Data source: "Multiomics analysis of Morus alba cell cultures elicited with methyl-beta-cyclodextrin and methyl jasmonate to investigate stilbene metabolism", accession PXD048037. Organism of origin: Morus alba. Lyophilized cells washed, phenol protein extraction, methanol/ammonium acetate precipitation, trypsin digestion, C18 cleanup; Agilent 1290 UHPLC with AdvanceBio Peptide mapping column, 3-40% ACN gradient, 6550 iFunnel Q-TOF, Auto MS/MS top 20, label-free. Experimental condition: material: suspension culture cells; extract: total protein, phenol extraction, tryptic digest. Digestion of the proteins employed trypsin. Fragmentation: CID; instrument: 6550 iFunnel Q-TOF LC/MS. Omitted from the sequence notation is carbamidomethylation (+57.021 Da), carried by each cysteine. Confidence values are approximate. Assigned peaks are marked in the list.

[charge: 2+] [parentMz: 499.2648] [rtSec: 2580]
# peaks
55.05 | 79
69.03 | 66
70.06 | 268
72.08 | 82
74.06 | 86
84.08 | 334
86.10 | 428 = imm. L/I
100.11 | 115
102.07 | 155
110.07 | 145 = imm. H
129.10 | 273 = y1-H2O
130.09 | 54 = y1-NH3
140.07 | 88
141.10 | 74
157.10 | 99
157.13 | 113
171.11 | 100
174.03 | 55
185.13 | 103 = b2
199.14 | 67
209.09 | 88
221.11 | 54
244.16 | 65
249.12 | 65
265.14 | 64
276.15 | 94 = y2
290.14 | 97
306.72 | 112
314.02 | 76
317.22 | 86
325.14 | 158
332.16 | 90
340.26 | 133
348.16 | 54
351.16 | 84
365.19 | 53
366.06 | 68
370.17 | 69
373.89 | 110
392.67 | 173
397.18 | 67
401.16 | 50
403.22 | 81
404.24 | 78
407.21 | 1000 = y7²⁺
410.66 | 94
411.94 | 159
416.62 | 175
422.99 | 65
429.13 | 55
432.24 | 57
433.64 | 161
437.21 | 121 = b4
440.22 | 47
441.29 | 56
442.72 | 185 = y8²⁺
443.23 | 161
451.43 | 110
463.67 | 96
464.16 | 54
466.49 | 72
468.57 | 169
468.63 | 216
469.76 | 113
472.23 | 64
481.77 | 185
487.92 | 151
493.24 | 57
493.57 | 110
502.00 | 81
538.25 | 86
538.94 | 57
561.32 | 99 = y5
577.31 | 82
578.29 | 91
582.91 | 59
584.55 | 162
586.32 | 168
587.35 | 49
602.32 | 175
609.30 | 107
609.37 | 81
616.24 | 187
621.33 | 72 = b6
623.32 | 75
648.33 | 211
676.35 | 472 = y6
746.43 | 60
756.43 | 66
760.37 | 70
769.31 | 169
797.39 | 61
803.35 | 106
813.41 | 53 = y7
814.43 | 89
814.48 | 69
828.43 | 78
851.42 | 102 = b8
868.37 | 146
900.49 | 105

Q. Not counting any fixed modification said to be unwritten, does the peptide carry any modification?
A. None.

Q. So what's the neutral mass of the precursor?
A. 996.515 Da; that is (m/z − 1.00728) times 2.

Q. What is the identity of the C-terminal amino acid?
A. K = lysine.

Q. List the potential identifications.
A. LAHDIATEK (confidence 90%)

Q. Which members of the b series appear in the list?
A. b2, b4, b6 and b8.

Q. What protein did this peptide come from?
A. Pyruvate dehydrogenase E1 component subunit alpha (L484_027852, W9RNK6, Morus notabilis), residues 259 to 267 (not unique: other genes encoding it, 1).